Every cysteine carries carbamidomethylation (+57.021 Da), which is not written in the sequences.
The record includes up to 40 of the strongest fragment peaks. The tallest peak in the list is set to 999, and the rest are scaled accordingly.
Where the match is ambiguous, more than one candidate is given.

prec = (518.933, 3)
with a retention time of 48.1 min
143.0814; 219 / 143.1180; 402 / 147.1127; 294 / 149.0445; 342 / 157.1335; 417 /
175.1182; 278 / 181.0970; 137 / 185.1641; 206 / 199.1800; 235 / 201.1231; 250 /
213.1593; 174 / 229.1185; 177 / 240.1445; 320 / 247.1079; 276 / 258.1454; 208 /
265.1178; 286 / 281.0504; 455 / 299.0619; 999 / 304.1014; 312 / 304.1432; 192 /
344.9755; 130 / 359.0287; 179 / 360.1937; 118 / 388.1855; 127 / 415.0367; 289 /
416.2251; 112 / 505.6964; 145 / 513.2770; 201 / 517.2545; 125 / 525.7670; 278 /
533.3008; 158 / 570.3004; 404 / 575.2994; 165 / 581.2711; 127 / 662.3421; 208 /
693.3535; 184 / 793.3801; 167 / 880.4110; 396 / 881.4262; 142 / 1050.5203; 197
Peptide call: EYIVGLSMETERK (very high)
Matched intensity: 26%
Backbone bonds with an ion: 7 of 12
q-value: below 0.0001
Protein: Coatomer subunit alpha (COPA, Q27954)
Protein positions: 1059-1071
Taxon: Bos taurus
Residues the ladder does not order: E1-I3, G5-L6, T10-R12
Annotation: {"147.11": "y1", "258.15": "y4-H2O 2+", "265.12": "a2", "388.19": "b3-H2O", "517.25": "y9-NH3 2+", "525.77": "y9 2+", "533.30": "y4", "575.30": "y10 2+", "662.34": "y5", "793.38": "y6", "880.41": "y7", "1050.52": "y9"}

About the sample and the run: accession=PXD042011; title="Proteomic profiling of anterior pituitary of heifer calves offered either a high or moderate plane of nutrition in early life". Sampled organism(s): Bos taurus. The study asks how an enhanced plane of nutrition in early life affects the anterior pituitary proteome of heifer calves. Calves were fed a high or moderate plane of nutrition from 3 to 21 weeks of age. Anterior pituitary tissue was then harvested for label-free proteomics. Conditions of this sample: material: anterior pituitary; time: 21 weeks of age. Digestion enzyme: trypsin. These are HCD spectra acquired on Q Exactive HF.